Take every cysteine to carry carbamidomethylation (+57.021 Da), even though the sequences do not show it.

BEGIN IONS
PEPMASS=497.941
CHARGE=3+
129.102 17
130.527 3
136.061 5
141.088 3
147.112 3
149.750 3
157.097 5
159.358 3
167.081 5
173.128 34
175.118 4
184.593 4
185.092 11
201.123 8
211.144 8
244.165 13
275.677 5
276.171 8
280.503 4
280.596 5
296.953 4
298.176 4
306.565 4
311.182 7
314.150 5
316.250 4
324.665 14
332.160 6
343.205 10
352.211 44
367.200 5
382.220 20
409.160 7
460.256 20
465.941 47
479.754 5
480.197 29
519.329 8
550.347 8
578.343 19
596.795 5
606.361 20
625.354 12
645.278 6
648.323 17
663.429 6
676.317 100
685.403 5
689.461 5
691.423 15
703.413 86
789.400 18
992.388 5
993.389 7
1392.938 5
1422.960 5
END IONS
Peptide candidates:
1. RAT[+79.9663]APVLPSFKPK | 99%
PTMs: phosphorylation on T3
Chemical formula: C66H111N18O19P
Theoretical neutral mass: 1490.8011 Da
Cleavages seen: 8 of 12
Peaks accounted for: y1-18 129.102, y1 147.112, int. PS-28 157.097, int. PS-18 167.081, int. PS 185.092, int. LP 211.144, y2 244.165, int. FK 276.171, int. LPS 298.176, b3-98 311.182, int. PSF-18 314.150, int. PSF 332.160, y6-18^2 343.205, y6^2 352.211, b4-98 382.220, b3 409.160, int. PSFK 460.256, b4 480.197, y4 519.329, b6-98 578.343, y5 606.361, a6 648.323, b6 676.317, y6-18 685.403, b7-98 691.423, y6 703.413, b7 789.400

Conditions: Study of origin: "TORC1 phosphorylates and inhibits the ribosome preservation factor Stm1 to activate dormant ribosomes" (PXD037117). The study's record names Saccharomyces cerevisiae and Homo sapiens. The sample: extract: phosphopeptides (Fe(III)-IMAC enrichment). Data were collected on Orbitrap Fusion Lumos.